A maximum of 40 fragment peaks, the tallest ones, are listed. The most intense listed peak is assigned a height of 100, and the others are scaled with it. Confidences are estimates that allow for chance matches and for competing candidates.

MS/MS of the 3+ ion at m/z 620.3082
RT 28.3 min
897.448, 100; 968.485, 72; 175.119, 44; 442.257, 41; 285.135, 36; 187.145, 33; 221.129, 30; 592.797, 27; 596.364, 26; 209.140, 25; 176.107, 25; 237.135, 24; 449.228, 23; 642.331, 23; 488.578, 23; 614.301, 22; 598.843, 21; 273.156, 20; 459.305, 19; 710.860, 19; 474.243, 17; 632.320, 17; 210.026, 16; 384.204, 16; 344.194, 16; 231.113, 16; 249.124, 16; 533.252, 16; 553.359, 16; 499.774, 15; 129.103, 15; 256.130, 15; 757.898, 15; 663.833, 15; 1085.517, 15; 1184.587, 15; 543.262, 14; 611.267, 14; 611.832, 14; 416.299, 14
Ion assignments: -
ID: unidentified
Neutral mass: 1857.903 Da

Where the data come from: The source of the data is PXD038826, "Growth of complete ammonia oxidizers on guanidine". The sample was prepared from Candidatus Nitrospira inopinata. The proteins had been digested by trypsin. Measured on Q Exactive HF (HCD).